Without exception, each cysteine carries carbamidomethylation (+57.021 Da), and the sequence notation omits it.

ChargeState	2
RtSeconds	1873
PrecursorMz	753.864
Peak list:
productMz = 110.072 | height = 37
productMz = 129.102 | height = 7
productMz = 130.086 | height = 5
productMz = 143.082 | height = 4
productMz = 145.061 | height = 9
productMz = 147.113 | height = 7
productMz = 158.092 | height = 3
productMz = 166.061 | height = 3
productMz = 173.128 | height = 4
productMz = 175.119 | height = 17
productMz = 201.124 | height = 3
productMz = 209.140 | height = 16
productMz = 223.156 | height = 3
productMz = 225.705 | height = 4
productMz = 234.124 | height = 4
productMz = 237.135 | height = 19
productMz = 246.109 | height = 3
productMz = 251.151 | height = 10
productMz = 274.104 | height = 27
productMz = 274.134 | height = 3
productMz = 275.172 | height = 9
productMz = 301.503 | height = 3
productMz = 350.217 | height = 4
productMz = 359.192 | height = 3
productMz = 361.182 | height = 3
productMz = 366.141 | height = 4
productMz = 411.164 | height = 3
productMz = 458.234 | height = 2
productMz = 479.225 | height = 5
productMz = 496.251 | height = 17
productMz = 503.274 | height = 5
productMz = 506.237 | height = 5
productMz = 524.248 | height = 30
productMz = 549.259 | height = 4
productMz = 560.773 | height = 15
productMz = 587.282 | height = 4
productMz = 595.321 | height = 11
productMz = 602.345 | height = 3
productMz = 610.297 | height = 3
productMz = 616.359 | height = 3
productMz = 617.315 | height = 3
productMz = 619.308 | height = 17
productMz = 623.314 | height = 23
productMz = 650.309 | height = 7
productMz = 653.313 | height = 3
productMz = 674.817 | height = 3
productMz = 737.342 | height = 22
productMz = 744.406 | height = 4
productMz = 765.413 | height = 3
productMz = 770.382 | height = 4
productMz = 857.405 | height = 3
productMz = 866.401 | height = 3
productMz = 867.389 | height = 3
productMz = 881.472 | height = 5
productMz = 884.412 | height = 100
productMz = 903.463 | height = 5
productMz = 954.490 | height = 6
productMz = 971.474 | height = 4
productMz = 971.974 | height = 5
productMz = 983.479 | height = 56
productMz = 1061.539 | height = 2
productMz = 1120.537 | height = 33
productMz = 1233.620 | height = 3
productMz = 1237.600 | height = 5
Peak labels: y(1) (175.119), y(3) (361.182), y(5) (549.259), y(6) (650.309), y(7) (737.342), y(8) (884.412), y(9) (983.479), y(10) (1120.537), y(10)^2+ (560.773), y(11) (1233.620), y(11)^2+ (617.315), b(2) (145.061), b(3) (274.104), b(5) (524.248), b(6) (623.314), b(7) (770.382), y(1)-NH3 (158.092), y(8)-H2O (866.401), y(8)-NH3 (867.389), b(5)-H2O (506.237), a(3) (246.109), a(5) (496.251), a(6) (595.321), internal HV-CO (209.140), internal IH-CO (223.156), internal HV (237.135), internal IH (251.151), internal IHV (350.217), immonium H (110.072)
Rank 1: SGEIHVFSTSTGER - 99%
Calculated mass: 1505.7110 Da
Share of listed intensity explained: 76%
Cleavages seen: 10 of 13
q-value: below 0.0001
Order not shown by the fragments: S1-G2, S10-T11, G12-E13

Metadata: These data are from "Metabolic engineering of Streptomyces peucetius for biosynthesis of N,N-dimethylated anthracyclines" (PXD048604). Sampled organism(s): Streptomyces peucetius subsp. caesius. Proteins were cut into peptides with trypsin. Precursors were fragmented using HCD; instrument: Q Exactive HF.